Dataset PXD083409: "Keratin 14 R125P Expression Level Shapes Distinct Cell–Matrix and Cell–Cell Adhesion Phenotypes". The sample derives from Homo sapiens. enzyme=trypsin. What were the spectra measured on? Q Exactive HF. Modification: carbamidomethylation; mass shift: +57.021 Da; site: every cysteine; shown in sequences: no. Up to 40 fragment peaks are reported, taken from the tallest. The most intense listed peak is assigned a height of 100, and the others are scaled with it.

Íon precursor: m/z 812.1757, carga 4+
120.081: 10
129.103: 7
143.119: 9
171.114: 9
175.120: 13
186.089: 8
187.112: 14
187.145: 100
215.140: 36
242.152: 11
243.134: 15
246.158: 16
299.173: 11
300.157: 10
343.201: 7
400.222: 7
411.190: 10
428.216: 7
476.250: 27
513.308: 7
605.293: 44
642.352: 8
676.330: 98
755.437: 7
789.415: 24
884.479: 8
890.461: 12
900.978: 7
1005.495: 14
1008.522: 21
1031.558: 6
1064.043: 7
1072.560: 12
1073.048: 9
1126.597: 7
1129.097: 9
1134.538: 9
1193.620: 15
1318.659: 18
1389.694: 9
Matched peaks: none made
Peptide candidates: unassigned
Observed mass: 3244.674 Da